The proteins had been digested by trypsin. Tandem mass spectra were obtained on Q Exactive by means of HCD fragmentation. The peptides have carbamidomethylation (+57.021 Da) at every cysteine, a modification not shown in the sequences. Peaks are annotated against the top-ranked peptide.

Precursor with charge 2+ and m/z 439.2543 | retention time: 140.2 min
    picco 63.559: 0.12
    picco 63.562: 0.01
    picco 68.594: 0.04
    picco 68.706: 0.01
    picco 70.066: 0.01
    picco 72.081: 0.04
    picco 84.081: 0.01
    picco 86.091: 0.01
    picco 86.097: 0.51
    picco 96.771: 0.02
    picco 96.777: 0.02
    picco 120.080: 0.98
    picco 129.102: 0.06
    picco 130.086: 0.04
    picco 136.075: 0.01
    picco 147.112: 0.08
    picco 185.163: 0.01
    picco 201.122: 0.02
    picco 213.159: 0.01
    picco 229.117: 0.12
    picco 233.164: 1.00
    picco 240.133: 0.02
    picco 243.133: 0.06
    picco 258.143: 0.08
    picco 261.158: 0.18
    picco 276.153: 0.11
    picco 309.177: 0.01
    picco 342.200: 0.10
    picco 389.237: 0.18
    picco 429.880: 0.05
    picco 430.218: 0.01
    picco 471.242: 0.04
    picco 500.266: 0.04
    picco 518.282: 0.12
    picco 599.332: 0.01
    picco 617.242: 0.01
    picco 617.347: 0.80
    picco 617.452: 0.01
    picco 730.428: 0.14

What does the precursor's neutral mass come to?
The m/z less the proton mass (1.00728), all multiplied by 2, is 876.494 Da.

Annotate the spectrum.
233.164 a2, 120.080 immonium F, 617.347 y5, 86.097 immonium L/I, 261.158 b2, 389.237 y3, 730.428 y6, 518.282 y4, 229.117 internal VE, 276.153 y2, 342.200 internal IVE, 147.112 y1, 258.143 y2-H2O, 129.102 y1-H2O, 243.133 internal EL, 72.081 immonium V, 500.266 y4-H2O, 130.086 y1-NH3, 471.242 internal VELE, 201.122 internal VE-CO, 185.163 internal IV-CO, 213.159 internal IV, 84.081 immonium K-NH3, 599.332 y5-H2O, 309.177 y5 2+

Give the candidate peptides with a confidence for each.
FIVELEK [0.99]